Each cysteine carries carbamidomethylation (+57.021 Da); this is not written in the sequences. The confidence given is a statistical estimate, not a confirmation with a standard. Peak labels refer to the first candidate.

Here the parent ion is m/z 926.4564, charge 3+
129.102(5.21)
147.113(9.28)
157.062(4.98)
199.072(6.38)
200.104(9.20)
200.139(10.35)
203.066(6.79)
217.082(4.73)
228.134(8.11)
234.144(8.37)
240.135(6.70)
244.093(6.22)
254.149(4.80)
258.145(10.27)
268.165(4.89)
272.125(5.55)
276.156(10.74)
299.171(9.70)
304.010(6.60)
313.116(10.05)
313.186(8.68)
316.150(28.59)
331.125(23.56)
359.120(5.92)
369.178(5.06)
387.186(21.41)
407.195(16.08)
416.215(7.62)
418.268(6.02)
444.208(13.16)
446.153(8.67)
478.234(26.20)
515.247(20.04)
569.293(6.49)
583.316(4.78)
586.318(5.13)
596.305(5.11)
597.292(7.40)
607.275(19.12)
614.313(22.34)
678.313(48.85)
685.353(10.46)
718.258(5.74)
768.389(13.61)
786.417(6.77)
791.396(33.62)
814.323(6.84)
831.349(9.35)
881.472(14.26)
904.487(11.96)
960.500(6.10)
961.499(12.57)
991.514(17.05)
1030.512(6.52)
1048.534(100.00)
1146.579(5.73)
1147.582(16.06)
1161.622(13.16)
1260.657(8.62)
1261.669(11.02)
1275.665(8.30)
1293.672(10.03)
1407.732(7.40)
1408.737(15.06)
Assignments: {"y1-H2O": 129.102, "y1": 147.113, "internal AQ": 200.104, "internal QV-CO": 200.139, "b2": 203.066, "internal QV": 228.134, "internal EN": 244.093, "y2-H2O": 258.145, "internal AEA": 272.125, "y2": 276.156, "internal AQV": 299.171, "internal IAQ": 313.186, "b3": 316.150, "internal DEN": 359.120, "b4-H2O": 369.178, "b4": 387.186, "y3": 407.195, "internal NSDE": 446.153, "y4": 478.234, "b5": 515.247, "a6": 586.318, "b6-H2O": 596.305, "b6-NH3": 597.292, "y5": 607.275, "b6": 614.313, "y6": 678.313, "b7": 685.353, "b8-H2O": 768.389, "y7": 791.396, "b9-H2O": 881.472, "y8": 904.487, "y9": 991.514, "y10": 1048.534, "y11": 1161.622, "y12": 1275.665}
Best match: SDIAQVATISANSDENIGSLIAEAMEK, 99%
Mods: none; Calculated mass: 2776.3437 Da; Precursor mass error: +1.3 ppm; Matched intensity: 69%; Bond coverage: 18 of 26; From protein: Chaperonin GroEL (groEL, A0AAI8QI73); Position in protein: 141-167; Protein's organism: Helicobacter cinaedi; Order not fixed by the main ion series: S1-D2, T8-E15

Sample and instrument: The material is from Helicobacter cinaedi CCUG 18818 = ATCC BAA-847. The sample: strain: ATCC BAA-847. Enzymatic digestion was performed using trypsin. The data come from Q Exactive HF.